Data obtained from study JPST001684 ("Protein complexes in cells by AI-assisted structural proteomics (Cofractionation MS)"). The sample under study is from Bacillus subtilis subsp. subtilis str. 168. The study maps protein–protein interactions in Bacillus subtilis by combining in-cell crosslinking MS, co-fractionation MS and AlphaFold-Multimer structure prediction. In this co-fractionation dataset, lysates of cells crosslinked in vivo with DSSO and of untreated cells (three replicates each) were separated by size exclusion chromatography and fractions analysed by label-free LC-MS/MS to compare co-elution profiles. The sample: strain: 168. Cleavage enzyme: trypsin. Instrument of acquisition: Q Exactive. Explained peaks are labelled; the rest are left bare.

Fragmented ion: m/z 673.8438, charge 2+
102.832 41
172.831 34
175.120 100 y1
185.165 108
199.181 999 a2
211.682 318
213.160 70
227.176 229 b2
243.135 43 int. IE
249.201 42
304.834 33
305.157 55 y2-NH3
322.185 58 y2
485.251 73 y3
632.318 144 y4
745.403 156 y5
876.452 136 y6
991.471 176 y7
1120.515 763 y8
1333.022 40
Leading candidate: LIEDMIFYFR
Reliability: 99%
Mods: none | Elemental formula: C65H95N13O16S | Error: -0.7 ppm | Share of listed intensity explained: 81% | Bond coverage: 8 of 9 | Protein's organism: Bacillus subtilis | Order not shown by the fragments: none